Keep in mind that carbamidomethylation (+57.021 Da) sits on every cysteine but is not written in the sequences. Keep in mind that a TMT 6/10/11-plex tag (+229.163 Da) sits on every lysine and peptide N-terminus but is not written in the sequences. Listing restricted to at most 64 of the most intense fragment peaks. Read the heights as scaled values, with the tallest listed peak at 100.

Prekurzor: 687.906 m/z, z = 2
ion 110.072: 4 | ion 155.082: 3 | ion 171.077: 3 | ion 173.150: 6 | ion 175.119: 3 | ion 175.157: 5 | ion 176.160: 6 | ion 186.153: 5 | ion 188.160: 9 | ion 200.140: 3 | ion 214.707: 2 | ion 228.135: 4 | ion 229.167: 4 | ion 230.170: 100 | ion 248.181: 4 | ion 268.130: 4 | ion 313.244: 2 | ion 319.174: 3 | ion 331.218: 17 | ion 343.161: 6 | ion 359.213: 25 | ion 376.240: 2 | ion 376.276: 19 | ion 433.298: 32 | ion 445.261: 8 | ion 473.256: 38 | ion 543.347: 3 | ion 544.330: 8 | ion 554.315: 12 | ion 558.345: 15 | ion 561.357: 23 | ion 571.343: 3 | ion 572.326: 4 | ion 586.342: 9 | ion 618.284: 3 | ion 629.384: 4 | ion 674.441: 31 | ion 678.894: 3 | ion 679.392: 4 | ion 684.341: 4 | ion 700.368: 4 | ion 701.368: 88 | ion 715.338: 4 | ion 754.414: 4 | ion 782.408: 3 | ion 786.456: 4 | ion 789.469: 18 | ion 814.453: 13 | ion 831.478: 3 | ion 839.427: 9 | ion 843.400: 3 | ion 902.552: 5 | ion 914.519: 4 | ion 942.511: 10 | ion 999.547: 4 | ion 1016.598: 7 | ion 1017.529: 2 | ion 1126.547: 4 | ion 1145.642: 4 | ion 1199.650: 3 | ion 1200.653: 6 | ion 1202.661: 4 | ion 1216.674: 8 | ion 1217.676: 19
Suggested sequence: ENIDIQGK
Est. probability: 0.99
Monoisotopic mass: 1373.7920 Da
Intensity explained: 74%
Cleavages seen: 7 of 7
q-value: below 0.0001
Taxon: Mus musculus
Measured neutral mass: 1373.797 Da
Residues the ladder does not order: none
Labelled peaks:
200.140,int NI-CO
228.135,int NI
230.170,whole tag
331.218,a1
343.161,int NID
359.213,b1
376.276,y1
433.298,y2
445.261,a2
473.256,b2
543.347,y3-H2O
544.330,y3-NH3
558.345,a3
561.357,y3
586.342,b3
674.441,y4
678.894,parent-H2O++
679.392,parent-NH3++
684.341,b4-NH3
701.368,b4
786.456,a5
789.469,y5
814.453,b5
902.552,y6
914.519,a6
942.511,b6
1016.598,y7

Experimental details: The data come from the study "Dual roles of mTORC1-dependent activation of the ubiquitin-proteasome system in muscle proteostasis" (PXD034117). The sample originates from Mus musculus. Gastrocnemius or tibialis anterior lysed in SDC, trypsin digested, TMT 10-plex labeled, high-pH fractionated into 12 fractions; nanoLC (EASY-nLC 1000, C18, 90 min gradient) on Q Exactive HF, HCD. Conditions of this sample: material: skeletal muscle. Protein digestion was performed with trypsin. Measurements were performed with Q Exactive HF as the instrument.